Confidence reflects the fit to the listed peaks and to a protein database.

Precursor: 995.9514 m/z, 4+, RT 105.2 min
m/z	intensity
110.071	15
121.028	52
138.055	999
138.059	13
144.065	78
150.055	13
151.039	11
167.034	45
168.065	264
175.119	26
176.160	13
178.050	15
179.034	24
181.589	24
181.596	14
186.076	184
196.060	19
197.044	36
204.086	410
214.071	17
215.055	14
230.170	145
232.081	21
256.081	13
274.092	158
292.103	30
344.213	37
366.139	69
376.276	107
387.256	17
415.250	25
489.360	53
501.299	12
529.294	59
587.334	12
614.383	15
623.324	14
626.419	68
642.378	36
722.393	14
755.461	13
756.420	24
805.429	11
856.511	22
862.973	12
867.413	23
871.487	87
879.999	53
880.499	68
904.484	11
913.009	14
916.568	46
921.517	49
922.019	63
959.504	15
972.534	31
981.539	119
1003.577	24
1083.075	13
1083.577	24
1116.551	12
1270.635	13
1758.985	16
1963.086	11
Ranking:
#1 (tmt)-NANLNFTEHLK(tmt) carrying about 2222 Da of N-glycan of unsettled composition | 90%
Measured neutral mass: 3979.776 Da
Peak assignments: [(110.071, "imm. H"), (138.055, "oxonium HexNAc fragment"), (144.065, "oxonium HexNAc fragment"), (168.065, "oxonium HexNAc-2H2O"), (186.076, "oxonium HexNAc-H2O"), (204.086, "oxonium HexNAc"), (230.170, "intact tag"), (274.092, "oxonium NeuAc-H2O"), (292.103, "oxonium NeuAc"), (344.213, "b1+"), (366.139, "oxonium HexHexNAc"), (376.276, "y1+"), (387.256, "a2+"), (415.250, "b2+"), (489.360, "y2+"), (501.299, "a3+"), (529.294, "b3+"), (614.383, "a4+"), (626.419, "y3+"), (642.378, "b4+"), (722.393, "Y2+++"), (755.461, "y4+"), (756.420, "b5+"), (856.511, "y5+"), (879.999, "Y0++"), (880.499, "Y0++ 13C"), (981.539, "Y1++"), (1003.577, "y6+"), (1083.075, "Y2++"), (1083.577, "Y2++ 13C"), (1116.551, "b8-NH3+"), (1270.635, "b9+"), (1758.985, "Y0+")]

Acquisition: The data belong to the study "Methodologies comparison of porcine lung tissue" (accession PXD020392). The specimen is from Sus scrofa domesticus. The study compares lung proteomes of control pigs and pigs that breathed hydrogen sulfide, using this as a test case for MS2, SPS-MS3 and real-time-search MS3 acquisition of TMT-labelled peptides. All conditions are pooled in one TMT 11-plex, so each run holds a mix of control and H2S samples and differs only in acquisition method. Protease for the digest: trypsin. Acquisition details: instrument Orbitrap Fusion Lumos, fragmentation HCD.